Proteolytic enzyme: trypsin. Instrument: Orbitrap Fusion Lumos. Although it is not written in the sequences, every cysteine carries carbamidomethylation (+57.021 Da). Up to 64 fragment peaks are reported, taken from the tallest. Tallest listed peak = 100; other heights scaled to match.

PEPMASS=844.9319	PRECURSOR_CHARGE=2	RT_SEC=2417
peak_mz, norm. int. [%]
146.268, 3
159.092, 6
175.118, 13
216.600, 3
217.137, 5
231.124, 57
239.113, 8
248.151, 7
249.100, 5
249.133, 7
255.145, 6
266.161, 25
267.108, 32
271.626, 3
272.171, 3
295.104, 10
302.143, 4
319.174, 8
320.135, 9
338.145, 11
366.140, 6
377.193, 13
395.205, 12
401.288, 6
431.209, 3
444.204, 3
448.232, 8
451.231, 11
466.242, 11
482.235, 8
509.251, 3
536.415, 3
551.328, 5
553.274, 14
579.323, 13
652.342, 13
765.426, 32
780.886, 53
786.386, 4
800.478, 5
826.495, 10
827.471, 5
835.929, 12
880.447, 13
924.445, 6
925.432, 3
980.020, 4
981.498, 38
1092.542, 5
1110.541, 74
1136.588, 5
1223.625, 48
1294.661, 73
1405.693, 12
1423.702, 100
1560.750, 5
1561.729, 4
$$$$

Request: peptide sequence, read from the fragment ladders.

The precursor's neutral mass is 1687.849 Da, given m/z 844.9319 and charge 2+.

Stepping through the y ions from the C-terminus, beginning from water plus a proton (19.018):
y1 175.118: +156.100 = R
y3 319.174: +144.056 = perhaps G + S (order unknown)
y4 482.235: +163.061 = Y
y5 553.274: +71.039 = A
y6 652.342: +99.068 = V
y7 765.426: +113.084 = L/I
y8 880.447: +115.021 = D
y9 981.498: +101.051 = T
y10 1110.541: +129.043 = E
y11 1223.625: +113.084 = L/I
y12 1294.661: +71.036 = A
y13 1423.702: +129.041 = E
y14 1560.750: +137.048 = H
Between the last y ion and the whole peptide (MH+): 128.11 = K

The b-ion series, read from the N-terminus, with a start of 1.007 (one proton):
b2 266.161: +265.154 = perhaps H + K (order unknown)
b3 395.205: +129.044 = E
b4 466.242: +71.037 = A
b5 579.323: +113.081 = L/I
b 924.445: +345.122 = residues not identified by this step
b 1136.588: +212.143 = perhaps L/I + V (order unknown)

From these steps alone: KHEALETDLVAY[144.056 Da]R. L stands for leucine or isoleucine, which have the same mass.

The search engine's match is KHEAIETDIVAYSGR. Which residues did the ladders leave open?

SG weighs 144.053, for the gap of 144.056.
Total: 1687.853 Da calculated, 1687.849 Da from the precursor.

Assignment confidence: high, 99%
Identified fragments: y1 175.12 | int(HE-CO) 239.11 | b2-H2O 248.15 | int(HE-H2O) 249.10 | b2-NH3 249.13 | b2 266.16 | int(HE) 267.11 | y3-NH3 302.14 | y3 319.17 | int(HEA-H2O) 320.14 | int(HEA) 338.15 | b3-H2O 377.19 | b3 395.21 | b4-H2O 448.23 | int(HEAI) 451.23 | b4 466.24 | y4 482.24 | a5 551.33 | y5 553.27 | b5 579.32 | y6 652.34 | y7 765.43 | y14²⁺ 780.89 | prec-H2O²⁺ 835.93 | y8 880.45 | b8 924.45 | y9 981.50 | y10-H2O 1092.54 | y10 1110.54 | b10 1136.59 | y11 1223.63 | y12 1294.66 | y13-H2O 1405.69 | y13 1423.70 | y14 1560.75